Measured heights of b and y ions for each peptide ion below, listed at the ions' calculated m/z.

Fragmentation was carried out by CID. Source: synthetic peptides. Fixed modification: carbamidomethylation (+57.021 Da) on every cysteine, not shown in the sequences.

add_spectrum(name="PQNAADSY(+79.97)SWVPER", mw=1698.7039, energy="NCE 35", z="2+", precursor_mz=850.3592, productMz=[304.162, 340.162, 401.214, 411.199, 482.236, 500.283, 508.716, 597.263, 645.264, 680.782, 684.295, 686.362, 737.804, 773.394, 801.833, 927.324, 1014.356, 1016.424, 1103.456, 1200.436, 1218.483, 1289.520, 1299.504, 1360.557, 1474.600, 1525.599], y=[2, 4, 100, 5, 8, 21, 2, 21, 1, 2, 11, 7, 2, 12, 27, 4, 4, 11, 34, 7, 21, 19, 59, 8, 14, 2], annotation=["y2", "b3", "y3", "b4", "b5", "y4", "y7++", "b6", "y10++", "y11++", "b7", "y5", "y12++", "y6", "y13++", "b8", "b9", "y7", "y8", "b10", "y9", "y10", "b11", "y11", "y12", "b13"])

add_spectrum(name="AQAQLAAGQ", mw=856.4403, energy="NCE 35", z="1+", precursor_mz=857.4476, productMz=[271.140, 399.199, 459.256, 512.283, 583.320, 587.315, 654.357, 658.352, 711.378, 786.410], y=[3, 4, 9, 21, 49, 6, 100, 16, 80, 3], annotation=["b3", "b4", "y5", "b5", "b6", "y6", "b7", "y7", "b8", "y8"])

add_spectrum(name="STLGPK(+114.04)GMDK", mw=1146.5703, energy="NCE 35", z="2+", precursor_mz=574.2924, productMz=[189.087, 262.140, 302.171, 346.673, 359.193, 393.180, 395.200, 423.711, 443.726, 450.202, 456.245, 480.253, 501.240, 530.776, 692.340, 698.383, 755.405, 789.392, 846.414, 886.445, 959.498, 1001.472], y=[3, 5, 2, 1, 9, 2, 12, 25, 3, 19, 1, 100, 10, 9, 1, 9, 3, 34, 72, 5, 12, 10], annotation=["b2", "y2", "b3", "y5++", "b4", "y3", "y6++", "y7++", "b8++", "y4", "b5", "y8++", "b9++", "y9++", "y5", "b6", "b7", "y6", "y7", "b8", "y8", "b9"])

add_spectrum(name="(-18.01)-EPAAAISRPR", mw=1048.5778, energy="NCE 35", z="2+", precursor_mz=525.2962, productMz=[175.119, 209.092, 272.172, 280.129, 314.698, 350.217, 351.166, 385.735, 421.254, 422.203, 428.273, 469.780, 515.305, 535.287, 622.320, 628.389, 699.426, 770.463, 778.421, 841.500, 875.473], y=[10, 4, 39, 11, 8, 13, 100, 12, 16, 75, 6, 2, 30, 5, 4, 22, 14, 2, 42, 2, 7], annotation=["y1", "b2", "y2", "b3", "y5++", "y6++", "b4", "y7++", "y8++", "b5", "y3", "y9++", "y4", "b6", "b7", "y5", "y6", "y7", "b8", "y8", "b9"])